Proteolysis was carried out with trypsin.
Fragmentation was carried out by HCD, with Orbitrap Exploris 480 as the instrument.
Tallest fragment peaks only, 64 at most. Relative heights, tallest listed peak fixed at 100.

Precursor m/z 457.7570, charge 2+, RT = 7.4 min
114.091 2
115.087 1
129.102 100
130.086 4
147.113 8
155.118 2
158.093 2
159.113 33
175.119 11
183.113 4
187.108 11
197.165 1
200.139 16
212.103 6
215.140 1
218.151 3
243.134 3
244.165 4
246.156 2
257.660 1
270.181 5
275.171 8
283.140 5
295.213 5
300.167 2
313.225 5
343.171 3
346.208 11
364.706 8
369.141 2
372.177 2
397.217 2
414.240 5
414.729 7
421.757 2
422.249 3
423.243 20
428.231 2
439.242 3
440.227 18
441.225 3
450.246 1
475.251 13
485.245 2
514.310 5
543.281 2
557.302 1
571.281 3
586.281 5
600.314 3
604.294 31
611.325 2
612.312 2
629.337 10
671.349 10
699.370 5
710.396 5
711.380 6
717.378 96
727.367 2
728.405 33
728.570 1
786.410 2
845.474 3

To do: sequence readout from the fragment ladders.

The precursor at m/z 457.7570 with charge 2+ has a neutral mass of 913.499 Da.

Take water plus a proton (19.018) as the start and read the y series from the C-terminus:
y1 147.113: +128.095 = K
y2 244.165: +97.052 = P
y4 514.310: +270.145 = a gap that fits N + R (order open)
y5 629.337: +115.027 = D
y6 728.405: +99.068 = V
MH+ minus the last y ion: 186.10 = a gap that fits S + V (order open)

b ions: N-terminus first, starting mass one proton (1.007):
b2 187.108: +186.101 = a gap that fits S + V (order open)
b ion 557.302: +370.194 = unidentified residues
b ion 671.349: +114.047 = N
MH+ minus water minus the last b ion: 225.15 = a gap that fits K + P (order open)

b 557.302 plus y 514.310 differs from the neutral mass plus two protons by 156.10 = R

Result: (186.101 Da)VDRNPK, incomplete where a mass is shown.

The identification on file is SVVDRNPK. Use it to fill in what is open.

186.101 = SV (calculated 186.100)
The peptide's calculated mass is 913.498 Da.

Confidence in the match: 0.99
Peak identities: 129.102: y1-H2O+; 130.086: y1-NH3+; 147.113: y1+; 159.113: a2+; 187.108: b2+; 244.165: y2+; 257.660: y4++; 364.706: y6++; 414.240: y7++; 485.245: VDRN internal; 514.310: y4+; 557.302: b5+; 611.325: y5-H2O+; 612.312: y5-NH3+; 629.337: y5+; 671.349: b6+; 710.396: y6-H2O+; 711.380: y6-NH3+; 728.405: y6+